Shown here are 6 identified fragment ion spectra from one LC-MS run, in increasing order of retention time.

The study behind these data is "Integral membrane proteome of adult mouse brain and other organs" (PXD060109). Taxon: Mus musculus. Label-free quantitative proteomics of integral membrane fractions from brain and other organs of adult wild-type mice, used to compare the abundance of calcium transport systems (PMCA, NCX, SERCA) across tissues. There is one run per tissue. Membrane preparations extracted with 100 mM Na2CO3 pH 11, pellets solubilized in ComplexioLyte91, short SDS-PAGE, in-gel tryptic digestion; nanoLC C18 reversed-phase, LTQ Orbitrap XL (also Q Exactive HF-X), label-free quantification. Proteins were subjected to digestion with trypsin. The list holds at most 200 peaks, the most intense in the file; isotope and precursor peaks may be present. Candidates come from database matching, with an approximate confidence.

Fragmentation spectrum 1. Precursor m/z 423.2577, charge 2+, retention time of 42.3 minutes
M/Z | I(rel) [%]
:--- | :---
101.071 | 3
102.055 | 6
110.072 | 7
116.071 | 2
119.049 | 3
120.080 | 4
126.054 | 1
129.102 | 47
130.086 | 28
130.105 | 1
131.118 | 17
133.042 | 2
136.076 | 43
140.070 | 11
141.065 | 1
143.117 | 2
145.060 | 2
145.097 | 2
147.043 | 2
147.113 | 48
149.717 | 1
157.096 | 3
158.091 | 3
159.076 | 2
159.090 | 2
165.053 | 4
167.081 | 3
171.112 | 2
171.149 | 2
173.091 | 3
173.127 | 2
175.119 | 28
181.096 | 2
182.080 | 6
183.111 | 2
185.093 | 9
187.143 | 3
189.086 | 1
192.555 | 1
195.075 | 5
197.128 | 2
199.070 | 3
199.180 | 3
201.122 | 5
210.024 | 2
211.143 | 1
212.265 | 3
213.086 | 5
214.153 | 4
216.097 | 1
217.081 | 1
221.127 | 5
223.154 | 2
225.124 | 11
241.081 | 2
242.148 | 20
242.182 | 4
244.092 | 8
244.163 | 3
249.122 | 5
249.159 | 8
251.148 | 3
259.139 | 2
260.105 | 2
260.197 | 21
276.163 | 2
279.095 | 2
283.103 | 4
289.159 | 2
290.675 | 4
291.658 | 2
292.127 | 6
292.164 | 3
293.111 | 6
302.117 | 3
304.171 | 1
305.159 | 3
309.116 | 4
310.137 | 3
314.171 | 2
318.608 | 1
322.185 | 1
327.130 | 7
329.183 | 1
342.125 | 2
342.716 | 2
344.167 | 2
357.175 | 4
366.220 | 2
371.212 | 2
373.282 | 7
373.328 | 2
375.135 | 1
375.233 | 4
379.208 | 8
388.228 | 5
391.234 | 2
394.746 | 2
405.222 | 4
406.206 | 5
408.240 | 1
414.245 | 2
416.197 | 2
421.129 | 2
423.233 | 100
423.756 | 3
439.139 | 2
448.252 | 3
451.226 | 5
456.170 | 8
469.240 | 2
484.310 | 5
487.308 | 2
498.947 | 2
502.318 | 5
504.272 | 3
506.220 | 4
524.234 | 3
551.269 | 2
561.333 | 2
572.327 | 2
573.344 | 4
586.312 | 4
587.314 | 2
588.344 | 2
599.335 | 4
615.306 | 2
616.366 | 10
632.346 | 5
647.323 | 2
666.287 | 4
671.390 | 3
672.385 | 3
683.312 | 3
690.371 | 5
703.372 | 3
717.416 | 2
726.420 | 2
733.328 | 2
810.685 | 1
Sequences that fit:
#1 KTNEILK - good
Precursor mass error: -1.1 ppm | Backbone bonds with an ion: 6 of 6 | Neutral mass: 844.501 Da | Residues whose order the peaks leave open: none
Fragment matches: immonium E (102.055), y1-H2O (129.102), y1-NH3 (130.086), y1-H2O M+1 (130.105), y1 (147.113), y2 (260.197), int(NEI) (357.175), y3 (373.282), y4-H2O (484.310), y4 (502.318), b5 (586.312), b5 M+1 (587.314), y5-NH3 (599.335), y5 (616.366), y6 (717.416)

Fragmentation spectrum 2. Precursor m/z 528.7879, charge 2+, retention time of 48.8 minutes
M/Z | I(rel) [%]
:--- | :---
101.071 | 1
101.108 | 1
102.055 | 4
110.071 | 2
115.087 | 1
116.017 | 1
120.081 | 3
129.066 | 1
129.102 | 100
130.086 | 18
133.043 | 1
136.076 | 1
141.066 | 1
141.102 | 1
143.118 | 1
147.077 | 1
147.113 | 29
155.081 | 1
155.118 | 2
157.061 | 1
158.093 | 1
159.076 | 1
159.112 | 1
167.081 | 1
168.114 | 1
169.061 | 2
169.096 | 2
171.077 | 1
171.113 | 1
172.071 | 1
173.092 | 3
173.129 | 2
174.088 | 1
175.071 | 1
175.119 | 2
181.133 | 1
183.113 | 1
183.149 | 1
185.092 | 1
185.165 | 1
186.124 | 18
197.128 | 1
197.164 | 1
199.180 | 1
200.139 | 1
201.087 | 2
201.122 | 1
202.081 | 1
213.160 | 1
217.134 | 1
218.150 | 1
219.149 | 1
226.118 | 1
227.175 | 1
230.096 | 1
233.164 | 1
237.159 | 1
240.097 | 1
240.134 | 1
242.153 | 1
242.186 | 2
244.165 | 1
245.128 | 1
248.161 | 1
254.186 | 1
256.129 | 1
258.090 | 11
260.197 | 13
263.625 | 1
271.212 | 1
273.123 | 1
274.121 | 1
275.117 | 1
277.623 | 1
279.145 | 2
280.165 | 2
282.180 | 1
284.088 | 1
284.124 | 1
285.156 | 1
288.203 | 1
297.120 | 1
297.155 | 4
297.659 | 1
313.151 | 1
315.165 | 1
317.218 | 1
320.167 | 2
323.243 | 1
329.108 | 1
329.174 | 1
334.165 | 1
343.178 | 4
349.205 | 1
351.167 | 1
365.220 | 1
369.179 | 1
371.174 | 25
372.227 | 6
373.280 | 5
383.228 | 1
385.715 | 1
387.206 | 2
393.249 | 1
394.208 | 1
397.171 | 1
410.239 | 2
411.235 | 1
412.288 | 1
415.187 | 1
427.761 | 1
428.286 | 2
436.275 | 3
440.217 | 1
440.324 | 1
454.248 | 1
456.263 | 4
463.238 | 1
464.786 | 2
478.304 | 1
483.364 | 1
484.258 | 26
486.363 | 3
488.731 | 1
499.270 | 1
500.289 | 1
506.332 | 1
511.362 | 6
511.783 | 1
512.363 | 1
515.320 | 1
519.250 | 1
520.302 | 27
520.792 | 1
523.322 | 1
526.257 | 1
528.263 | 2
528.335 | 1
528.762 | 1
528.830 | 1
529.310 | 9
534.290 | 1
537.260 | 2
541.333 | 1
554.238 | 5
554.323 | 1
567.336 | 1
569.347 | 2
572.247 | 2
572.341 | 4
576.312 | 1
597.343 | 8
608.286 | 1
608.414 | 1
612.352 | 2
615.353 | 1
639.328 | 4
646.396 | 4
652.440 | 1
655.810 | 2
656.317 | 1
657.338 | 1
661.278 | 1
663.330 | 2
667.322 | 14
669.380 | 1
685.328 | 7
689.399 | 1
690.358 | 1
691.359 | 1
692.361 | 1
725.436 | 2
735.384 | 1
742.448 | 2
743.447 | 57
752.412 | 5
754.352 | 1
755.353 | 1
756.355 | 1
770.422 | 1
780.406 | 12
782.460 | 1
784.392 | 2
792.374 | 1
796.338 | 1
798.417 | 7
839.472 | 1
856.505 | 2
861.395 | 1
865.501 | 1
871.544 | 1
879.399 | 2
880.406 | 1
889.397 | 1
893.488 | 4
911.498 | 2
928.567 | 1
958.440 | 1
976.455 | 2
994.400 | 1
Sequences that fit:
#1 AENGLGSPAIK - firm
Precursor mass error: +0.1 ppm | Backbone bonds with an ion: 7 of 10 | Protein: MAM domain-containing glycosylphosphatidylinositol anchor protein 2 (Mdga2, P60755) | Protein positions: 112-122 | Species: Mus musculus | Neutral mass: 1055.561 Da | Residues whose order the peaks leave open: A1-E2, G4-L5, P8-A9
Fragment matches: immonium K (101.108), immonium E (102.055), y1-H2O (129.102), y1-NH3 (130.086), y1 (147.113), a2 (173.092), b2 (201.087), y2-H2O (242.186), y2 (260.197), b3-H2O (297.120), y4 (428.286), y10-H2O++ (484.258), y5 (515.320), y6 (572.341), y8 (742.448)
Probable second peptide in the scan: EGKPC(cam)IIIK [z=2] - b3 (315.165), y3 (373.280), y4 (486.363), b5 (572.247), y5 (646.396), y6 (743.447), b7 (798.417), y7 (871.544), b8 (911.498), y8 (928.567)

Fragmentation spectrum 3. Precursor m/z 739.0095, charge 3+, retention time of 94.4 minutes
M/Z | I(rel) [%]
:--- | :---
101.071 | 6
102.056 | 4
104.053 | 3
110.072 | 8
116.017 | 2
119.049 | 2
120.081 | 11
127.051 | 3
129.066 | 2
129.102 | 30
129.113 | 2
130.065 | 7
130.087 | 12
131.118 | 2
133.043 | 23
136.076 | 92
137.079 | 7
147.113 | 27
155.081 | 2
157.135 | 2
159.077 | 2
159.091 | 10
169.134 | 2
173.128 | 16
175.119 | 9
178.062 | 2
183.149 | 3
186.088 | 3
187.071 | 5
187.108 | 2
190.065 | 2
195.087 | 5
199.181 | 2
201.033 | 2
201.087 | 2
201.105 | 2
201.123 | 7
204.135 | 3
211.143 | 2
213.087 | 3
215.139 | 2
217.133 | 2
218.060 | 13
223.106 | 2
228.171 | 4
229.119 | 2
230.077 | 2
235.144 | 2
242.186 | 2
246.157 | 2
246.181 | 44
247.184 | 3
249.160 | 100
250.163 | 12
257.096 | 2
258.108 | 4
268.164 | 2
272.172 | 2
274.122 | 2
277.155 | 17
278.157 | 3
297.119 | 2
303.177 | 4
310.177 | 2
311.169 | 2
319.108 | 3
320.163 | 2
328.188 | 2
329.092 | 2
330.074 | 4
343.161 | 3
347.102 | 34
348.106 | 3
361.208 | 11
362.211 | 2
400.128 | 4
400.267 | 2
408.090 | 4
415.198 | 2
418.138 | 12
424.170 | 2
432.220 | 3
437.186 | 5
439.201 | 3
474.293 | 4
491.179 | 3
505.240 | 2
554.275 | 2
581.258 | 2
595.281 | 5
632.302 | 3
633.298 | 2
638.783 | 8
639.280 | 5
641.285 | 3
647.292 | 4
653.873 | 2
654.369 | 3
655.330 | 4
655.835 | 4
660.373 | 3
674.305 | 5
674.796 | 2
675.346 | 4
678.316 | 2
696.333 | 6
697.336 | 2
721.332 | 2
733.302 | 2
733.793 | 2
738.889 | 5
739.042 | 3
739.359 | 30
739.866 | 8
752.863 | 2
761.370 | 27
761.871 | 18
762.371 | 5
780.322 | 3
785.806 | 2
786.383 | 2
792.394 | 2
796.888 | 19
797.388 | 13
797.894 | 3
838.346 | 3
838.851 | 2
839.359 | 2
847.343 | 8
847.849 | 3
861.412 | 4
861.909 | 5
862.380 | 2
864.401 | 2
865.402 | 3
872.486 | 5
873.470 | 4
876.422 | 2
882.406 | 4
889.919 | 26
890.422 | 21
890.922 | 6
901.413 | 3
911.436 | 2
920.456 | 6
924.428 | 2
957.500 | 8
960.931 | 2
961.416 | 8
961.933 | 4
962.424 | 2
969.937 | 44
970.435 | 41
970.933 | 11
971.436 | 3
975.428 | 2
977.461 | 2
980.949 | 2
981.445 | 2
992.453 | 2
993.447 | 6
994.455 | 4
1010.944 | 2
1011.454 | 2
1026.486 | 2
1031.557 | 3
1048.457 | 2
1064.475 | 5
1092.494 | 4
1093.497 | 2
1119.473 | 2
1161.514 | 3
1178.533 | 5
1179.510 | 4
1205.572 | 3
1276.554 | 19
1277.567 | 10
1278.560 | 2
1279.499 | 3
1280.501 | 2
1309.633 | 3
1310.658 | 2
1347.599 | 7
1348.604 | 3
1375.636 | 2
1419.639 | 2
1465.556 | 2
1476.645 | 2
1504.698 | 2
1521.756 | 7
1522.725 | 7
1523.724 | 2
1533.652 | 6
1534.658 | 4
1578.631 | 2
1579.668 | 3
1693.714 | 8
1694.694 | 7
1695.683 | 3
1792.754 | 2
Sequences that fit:
#1 YIC(cam)GEAPDYDRSQWLDVK - firm
Precursor mass error: +0.7 ppm | Backbone bonds with an ion: 13 of 17 | Protein: Glutathione S-transferase Mu 5 (Gstm5, P48774) | Protein positions: 36-53 | Species: Mus musculus | Neutral mass: 2214.007 Da | Residues whose order the peaks leave open: P7-D8, Y9-D10, R11-Q13
Fragment matches: immonium Q (101.071), immonium E (102.056), y1-H2O (129.102), immonium R (129.113), y1-NH3 (130.087), immonium C(cam) (133.043), immonium Y (136.076), immonium Y M+1 (137.079), y1 (147.113), int(GE-CO) (159.077), immonium W (159.091), int(GE) (187.071), int(C(cam)G-CO) (190.065), int(EA) (201.087), int(LD-CO) (201.123), int(PD) (213.087), int(C(cam)G) (218.060), y2-H2O (228.171), int(LD) (229.119), y2 (246.181), y2 M+1 (247.184), a2 (249.160), a2 M+1 (250.163), int(GEA) (258.108), int(IC(cam)) (274.122), b2 (277.155), b2 M+1 (278.157), int(LDV) (328.188), int(C(cam)GE-H2O) (329.092), int(C(cam)GE) (347.102), int(C(cam)GE) M+1 (348.106), y3 (361.208), y3 M+1 (362.211), int(WLD) (415.198), int(C(cam)GEA) (418.138), b3 (437.186), y4 (474.293), int(PDYD) (491.179), y10++ (655.330), y10++ M+1 (655.835), y5 (660.373), y12-NH3++ (752.863), y12++ (761.370), y12++ M+1 (761.871), y12++ M+2 (762.371), y13++ (796.888), y13++ M+1 (797.388), y13++ M+2 (797.894), y14++ (861.412), y14++ M+1 (861.909), y15++ (889.919), y15++ M+1 (890.422), y15++ M+2 (890.922), y16-H2O++ (960.931), y16-NH3++ (961.416), y16++ (969.937), y16++ M+1 (970.435), y16++ M+2 (970.933), y16++ M+3 (971.436), y17++ (1026.486), y8 (1031.557), y12-NH3 (1504.698)

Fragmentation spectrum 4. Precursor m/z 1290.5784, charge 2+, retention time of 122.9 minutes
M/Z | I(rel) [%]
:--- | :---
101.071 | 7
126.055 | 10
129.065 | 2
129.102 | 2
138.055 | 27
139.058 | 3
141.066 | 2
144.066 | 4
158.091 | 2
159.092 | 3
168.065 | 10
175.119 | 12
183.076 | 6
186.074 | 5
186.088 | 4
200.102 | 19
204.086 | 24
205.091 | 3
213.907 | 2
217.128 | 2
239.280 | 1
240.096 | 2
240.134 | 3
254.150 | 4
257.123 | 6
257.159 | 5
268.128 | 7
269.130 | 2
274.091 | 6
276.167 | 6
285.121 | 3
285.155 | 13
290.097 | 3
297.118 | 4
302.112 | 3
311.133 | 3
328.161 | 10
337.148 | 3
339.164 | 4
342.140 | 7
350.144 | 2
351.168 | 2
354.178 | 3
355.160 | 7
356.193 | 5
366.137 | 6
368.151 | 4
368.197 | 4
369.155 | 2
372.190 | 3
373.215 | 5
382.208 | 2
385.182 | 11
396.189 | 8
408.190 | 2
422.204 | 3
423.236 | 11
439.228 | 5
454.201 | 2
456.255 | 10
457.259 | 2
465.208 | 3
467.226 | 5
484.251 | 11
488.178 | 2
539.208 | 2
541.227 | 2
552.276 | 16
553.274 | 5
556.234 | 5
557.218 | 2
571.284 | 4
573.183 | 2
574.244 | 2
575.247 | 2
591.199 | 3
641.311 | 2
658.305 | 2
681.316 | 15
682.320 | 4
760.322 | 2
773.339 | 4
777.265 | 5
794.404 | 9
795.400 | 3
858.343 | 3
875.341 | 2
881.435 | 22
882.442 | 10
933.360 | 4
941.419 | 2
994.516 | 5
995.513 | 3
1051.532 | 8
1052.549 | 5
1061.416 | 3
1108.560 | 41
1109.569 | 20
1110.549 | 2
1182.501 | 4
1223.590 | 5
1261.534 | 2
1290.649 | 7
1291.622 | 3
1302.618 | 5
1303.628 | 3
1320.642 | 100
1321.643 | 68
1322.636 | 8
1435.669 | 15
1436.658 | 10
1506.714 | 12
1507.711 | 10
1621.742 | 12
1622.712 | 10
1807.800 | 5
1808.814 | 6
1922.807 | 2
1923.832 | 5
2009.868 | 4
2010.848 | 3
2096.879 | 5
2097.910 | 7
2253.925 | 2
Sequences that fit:
#1 AQQGVSSDWDADPDGGLSLEEFTR - firm
Precursor mass error: +0.4 ppm | Backbone bonds with an ion: 22 of 23 | Protein: Mitochondrial adenyl nucleotide antiporter SLC25A23 (Slc25a23, Q6GQS1) | Protein positions: 49-72 | Species: Mus musculus | Neutral mass: 2579.142 Da | Residues whose order the peaks leave open: A1-Q2
Fragment matches: immonium Q (101.071), y1-NH3 (158.091), immonium W (159.092), y1 (175.119), b2-NH3 (183.076), int(QG) (186.088), b2 (200.102), int(QQ) (257.123), y2 (276.167), int(QGV) (285.155), int(SSD) (290.097), int(DW) (302.112), b3-NH3 (311.133), b3 (328.161), b4-NH3 (368.151), b4-NH3 M+1 (369.155), int(QGVS) (372.190), b4 (385.182), y3 (423.236), a5 (456.255), a5 M+1 (457.259), b5-NH3 (467.226), b5 (484.251), int(DWDA) (488.178), y4 (552.276), y4 M+1 (553.274), b6 (571.284), b7 (658.305), y5 (681.316), y5 M+1 (682.320), b8 (773.339), y6 (794.404), y6 M+1 (795.400), y7 (881.435), y7 M+1 (882.442), b9-H2O (941.419), y8 (994.516), y8 M+1 (995.513), y9 (1051.532), y10 (1108.560), y10 M+1 (1109.569), y22-NH3++ (1182.501), y11 (1223.590), y12-H2O (1302.618), y12-H2O M+1 (1303.628), y12 (1320.642), y12 M+1 (1321.643), y12 M+2 (1322.636), y13 (1435.669), y14 (1506.714), y14 M+1 (1507.711), y15 (1621.742), y16 (1807.800), y16 M+1 (1808.814), y18 (2009.868), y19 (2096.879)

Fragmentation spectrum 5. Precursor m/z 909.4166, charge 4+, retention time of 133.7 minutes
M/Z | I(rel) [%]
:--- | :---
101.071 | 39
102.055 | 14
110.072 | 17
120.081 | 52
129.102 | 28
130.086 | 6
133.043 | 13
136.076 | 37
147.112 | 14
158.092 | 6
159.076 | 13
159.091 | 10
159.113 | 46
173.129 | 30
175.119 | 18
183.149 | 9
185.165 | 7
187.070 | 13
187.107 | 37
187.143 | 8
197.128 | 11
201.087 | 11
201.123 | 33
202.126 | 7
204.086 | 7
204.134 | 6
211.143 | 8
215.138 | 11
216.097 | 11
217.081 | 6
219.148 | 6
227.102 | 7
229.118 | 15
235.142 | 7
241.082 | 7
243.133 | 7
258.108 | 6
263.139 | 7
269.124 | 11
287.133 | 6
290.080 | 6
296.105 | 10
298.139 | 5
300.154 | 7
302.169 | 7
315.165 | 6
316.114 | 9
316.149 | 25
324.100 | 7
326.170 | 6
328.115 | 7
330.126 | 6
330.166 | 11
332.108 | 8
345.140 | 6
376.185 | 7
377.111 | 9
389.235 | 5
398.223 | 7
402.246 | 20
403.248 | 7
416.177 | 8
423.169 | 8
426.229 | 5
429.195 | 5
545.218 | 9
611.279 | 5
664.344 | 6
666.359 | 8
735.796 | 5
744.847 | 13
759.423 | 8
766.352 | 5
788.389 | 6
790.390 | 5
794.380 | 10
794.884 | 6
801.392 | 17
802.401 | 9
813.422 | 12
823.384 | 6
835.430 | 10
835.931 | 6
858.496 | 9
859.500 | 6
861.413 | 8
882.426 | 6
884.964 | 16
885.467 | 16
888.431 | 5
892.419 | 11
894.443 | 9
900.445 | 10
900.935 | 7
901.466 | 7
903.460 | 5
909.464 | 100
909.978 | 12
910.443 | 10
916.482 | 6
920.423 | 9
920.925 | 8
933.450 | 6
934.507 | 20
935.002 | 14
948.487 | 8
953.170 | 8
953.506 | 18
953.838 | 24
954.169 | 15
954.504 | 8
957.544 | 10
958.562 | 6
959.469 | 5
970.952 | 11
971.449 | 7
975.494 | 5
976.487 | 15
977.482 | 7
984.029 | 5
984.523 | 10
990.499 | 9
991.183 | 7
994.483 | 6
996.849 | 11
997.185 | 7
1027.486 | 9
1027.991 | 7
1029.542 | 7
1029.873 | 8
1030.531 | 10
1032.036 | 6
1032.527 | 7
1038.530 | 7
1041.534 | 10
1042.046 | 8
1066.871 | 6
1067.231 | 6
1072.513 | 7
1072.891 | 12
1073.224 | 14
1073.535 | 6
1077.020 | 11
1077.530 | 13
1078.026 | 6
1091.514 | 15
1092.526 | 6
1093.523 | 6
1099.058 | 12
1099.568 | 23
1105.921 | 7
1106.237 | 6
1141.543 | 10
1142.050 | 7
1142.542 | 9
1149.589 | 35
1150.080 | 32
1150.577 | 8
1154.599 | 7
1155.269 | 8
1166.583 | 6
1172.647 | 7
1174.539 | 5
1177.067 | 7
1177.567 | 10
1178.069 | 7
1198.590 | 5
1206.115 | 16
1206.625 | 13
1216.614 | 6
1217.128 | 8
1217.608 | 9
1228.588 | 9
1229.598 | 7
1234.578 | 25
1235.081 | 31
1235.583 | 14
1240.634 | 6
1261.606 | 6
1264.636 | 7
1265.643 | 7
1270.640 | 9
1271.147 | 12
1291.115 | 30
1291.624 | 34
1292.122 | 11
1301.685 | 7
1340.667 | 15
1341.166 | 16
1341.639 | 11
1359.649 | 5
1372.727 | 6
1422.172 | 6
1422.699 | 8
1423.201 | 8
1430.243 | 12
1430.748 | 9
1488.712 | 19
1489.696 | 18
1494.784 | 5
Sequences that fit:
#1 ASQESEC(cam)YVIDAEVLTHDVPYHDYFYTINR - firm
Precursor mass error: +0.4 ppm | Backbone bonds with an ion: 22 of 29 | Protein: Protein Aster-B (Gramd1b, Q80TI0) | Protein positions: 454-483 | Species: Mus musculus | Neutral mass: 3633.637 Da | Residues whose order the peaks leave open: A1-S2, S5-C7, H17-D18, P20-Y21, Y26-T27, I28-N29
Fragment matches: immonium Q (101.071), immonium E (102.055), immonium H (110.072), immonium F (120.081), immonium C(cam) (133.043), immonium Y (136.076), y1-NH3 (158.092), b2 (159.076), y1 (175.119), b3-H2O (269.124), b3 (287.133), int(IDA) (300.154), int(DAE) (316.114), int(SQE) (345.140), int(SEC(cam)) (377.111), y3 (402.246), y3 M+1 (403.248), b4 (416.177), int(C(cam)YV) (423.169), int(IDAE) (429.195), y5 (666.359), y11++ (744.847), y12++ (794.380), y12++ M+1 (794.884), y6 (813.422), y20+++ (823.384), y14++ (920.423), y14++ M+1 (920.925), y7-NH3 (959.469), y15++ (970.952), y15++ M+1 (971.449), y7 (976.487), y16++ (1027.486), y16++ M+1 (1027.991), y17++ (1077.020), y17++ M+1 (1077.530), y17++ M+2 (1078.026), y8 (1091.514), y8 M+1 (1092.526), y8 M+2 (1093.523), y18++ (1141.543), y18++ M+1 (1142.050), y18++ M+2 (1142.542), y19++ (1177.067), y19++ M+1 (1177.567), y19++ M+2 (1178.069), y9 (1228.588), y9 M+1 (1229.598), y20++ (1234.578), y20++ M+1 (1235.081), y20++ M+2 (1235.583), y21++ (1291.115), y21++ M+1 (1291.624), y21++ M+2 (1292.122), y22++ (1340.667), y22++ M+1 (1341.166), y23++ (1422.172), y11 (1488.712)

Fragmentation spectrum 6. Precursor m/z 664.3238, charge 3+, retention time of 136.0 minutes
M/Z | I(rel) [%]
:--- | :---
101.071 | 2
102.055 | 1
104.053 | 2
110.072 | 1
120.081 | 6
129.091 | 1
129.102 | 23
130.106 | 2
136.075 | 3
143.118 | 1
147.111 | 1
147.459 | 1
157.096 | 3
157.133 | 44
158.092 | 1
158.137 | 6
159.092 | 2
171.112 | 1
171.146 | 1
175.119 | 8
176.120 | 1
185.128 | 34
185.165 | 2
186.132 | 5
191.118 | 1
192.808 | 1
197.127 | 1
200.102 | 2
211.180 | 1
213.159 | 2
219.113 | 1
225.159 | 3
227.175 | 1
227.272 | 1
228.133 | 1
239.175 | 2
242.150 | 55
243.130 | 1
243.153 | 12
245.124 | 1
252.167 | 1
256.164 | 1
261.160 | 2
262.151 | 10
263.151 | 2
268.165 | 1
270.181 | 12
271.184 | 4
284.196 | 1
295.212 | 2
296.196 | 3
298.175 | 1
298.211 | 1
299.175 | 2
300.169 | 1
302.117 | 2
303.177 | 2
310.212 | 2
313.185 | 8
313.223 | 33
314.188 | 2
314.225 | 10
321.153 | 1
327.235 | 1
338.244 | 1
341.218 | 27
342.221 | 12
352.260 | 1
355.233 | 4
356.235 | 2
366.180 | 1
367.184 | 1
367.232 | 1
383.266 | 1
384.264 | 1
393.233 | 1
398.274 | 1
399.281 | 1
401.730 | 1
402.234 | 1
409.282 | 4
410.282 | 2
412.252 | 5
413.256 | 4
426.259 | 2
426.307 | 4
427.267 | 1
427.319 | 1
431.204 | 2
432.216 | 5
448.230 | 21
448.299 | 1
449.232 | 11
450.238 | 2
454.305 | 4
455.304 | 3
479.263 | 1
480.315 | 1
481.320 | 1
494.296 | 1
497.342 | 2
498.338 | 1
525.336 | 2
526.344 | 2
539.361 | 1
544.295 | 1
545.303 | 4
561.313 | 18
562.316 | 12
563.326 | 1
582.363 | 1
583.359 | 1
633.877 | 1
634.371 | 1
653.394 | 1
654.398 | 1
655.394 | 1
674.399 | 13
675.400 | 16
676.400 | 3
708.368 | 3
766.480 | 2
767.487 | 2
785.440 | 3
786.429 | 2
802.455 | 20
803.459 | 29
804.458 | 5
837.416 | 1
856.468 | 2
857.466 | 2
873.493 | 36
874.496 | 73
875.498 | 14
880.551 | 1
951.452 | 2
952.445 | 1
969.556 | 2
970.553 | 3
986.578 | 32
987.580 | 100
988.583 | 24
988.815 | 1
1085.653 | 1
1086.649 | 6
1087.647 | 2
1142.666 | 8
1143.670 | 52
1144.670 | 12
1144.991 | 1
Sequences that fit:
#1 FAFLLESTMNEYIEQR - good
Precursor mass error: -0.5 ppm | Backbone bonds with an ion: 10 of 15 | Neutral mass: 1989.950 Da | Residues whose order the peaks leave open: F1-A2, L5-M9
Fragment matches: immonium Q (101.071), immonium E (102.055), immonium M (104.053), immonium F (120.081), immonium Y (136.075), y1-NH3 (158.092), y1 (175.119), y1 M+1 (176.120), a2 (191.118), b2 (219.113), y2 (303.177), b3 (366.180), y3 (432.216), b4 (479.263), y4 (545.303), y5 (708.368), y6 (837.416), y7 (951.452)
Probable second peptide in the scan: ALGVLAQLIWSR [z=2] - b2 (185.128), b3 (242.150), y2 (262.151), b4 (341.218), y3 (448.230), b5 (454.305), b6 (525.336), y4 (561.313), b7 (653.394), y5 (674.399), b8 (766.480), y6 (802.455), y7 (873.493), y8 (986.578), y10 (1142.666)